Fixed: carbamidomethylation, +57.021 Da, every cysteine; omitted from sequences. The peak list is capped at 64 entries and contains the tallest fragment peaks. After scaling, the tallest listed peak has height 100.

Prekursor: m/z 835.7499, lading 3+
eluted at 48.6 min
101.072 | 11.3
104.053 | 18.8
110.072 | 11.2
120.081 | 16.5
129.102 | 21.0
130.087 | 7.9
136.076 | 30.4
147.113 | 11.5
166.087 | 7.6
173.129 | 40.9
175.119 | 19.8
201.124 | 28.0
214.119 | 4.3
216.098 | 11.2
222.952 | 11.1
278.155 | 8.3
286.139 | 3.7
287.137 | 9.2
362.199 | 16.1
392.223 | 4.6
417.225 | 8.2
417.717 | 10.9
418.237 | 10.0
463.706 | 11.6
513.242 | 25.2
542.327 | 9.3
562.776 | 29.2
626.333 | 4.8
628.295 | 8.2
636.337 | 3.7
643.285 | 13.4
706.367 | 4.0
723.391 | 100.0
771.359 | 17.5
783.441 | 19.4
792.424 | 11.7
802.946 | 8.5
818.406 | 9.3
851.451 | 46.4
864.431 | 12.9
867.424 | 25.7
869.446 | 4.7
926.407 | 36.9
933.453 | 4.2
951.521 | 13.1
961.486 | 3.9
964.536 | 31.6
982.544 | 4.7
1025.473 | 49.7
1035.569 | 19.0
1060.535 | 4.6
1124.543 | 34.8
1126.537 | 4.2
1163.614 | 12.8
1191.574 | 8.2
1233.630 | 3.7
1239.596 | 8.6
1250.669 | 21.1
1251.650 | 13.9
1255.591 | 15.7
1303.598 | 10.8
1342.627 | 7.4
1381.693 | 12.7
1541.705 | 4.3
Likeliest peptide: (+42.01)-M(+15.99)ERPAPGEVVMSQAIQPAHATAR [high]
Formula: C105H173N33O34S2
Precursor mass error: +0.6 ppm
Matched intensity: 64%
Protein match: Acetyl-coenzyme A thioesterase (ACOT12, Q8WYK0)
Location: 1-23
Taxon: Homo sapiens
Observed mass: 2504.228 Da
Residues whose order the peaks leave open: M1-A5, P6-E8, A20-A22
Ions assigned: Imm-Q (101.072) | Imm-M (104.053) | Imm-H (110.072) | y1 (175.119) | internal SQ (216.098) | y5++ (278.155) | internal GEV (286.139) | internal SQA (287.137) | y7++ (362.199) | y8-H2O++ (417.225) | y8-NH3++ (417.717) | y4 (418.237) | b8++ (463.706) | b9++ (513.242) | b10++ (562.776) | y6 (626.333) | b11++ (628.295) | b5 (643.285) | y7-NH3 (706.367) | y7 (723.391) | b14++ (771.359) | y8 (851.451) | b8 (926.407) | y9 (964.536) | b9 (1025.473) | y10 (1035.569) | b10 (1124.543) | y11 (1163.614) | y12-NH3 (1233.630) | y12 (1250.669) | b11 (1255.591) | b12 (1342.627) | y13 (1381.693) | b14 (1541.705)

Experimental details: The origin of the sample is Homo sapiens. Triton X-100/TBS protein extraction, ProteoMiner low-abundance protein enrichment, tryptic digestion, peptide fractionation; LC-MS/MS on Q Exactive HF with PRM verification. Sample details: material: liver tissue; method: LC-MS/MS, Q Exactive HF. Enzyme: trypsin. The spectra were recorded with HCD fragmentation.